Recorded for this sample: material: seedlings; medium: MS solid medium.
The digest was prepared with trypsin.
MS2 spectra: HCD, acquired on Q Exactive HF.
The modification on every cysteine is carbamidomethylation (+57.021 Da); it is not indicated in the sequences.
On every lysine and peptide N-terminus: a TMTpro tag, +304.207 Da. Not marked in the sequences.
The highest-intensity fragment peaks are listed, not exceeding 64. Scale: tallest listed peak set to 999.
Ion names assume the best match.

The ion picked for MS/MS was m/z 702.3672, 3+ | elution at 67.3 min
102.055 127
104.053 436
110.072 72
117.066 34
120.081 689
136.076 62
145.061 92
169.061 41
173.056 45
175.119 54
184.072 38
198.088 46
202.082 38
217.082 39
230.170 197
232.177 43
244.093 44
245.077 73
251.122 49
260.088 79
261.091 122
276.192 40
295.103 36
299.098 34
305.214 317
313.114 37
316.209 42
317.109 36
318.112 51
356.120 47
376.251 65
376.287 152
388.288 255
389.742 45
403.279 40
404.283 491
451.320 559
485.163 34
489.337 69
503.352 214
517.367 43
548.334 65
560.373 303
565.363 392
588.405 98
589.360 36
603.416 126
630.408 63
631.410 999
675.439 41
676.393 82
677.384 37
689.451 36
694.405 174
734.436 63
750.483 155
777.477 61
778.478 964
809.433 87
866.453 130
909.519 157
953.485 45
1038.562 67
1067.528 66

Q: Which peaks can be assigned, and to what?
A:
- 451.320: y1 +K
- 565.363: y2 +N
- 694.405: y3 +E
- 809.433: y4 +D
- 866.453: y5 +G
- 953.485: y6 +S
- 1067.528: y8 +GG
- 404.283: b1 +V
- 503.352: b2 +V
- 560.373: b3 +G
- 631.410: b4 +A
- 778.478: b5 +F
- 909.519: b6 +M
- 1038.562: b7 +E
- 548.334: y2-17
- 676.393: y3-18
- 677.384: y3-17
- 376.287: a1
- 603.416: a4
- 750.483: a5
- 117.066: internal GS-28
- 145.061: internal GS
- 173.056: internal GD
- 184.072: internal GGS-18
- 202.082: internal GGS
- 217.082: internal DE-28
- 244.093: internal EN
- 245.077: internal DE
- 260.088: internal SGD
- 261.091: internal ME
- 317.109: internal GSGD
- 318.112: internal MEG
- 102.055: Imm-E
- 104.053: Imm-M
- 120.081: Imm-F
- 305.214: whole tag

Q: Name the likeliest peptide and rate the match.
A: VVGAFMEGGSGDENK - secure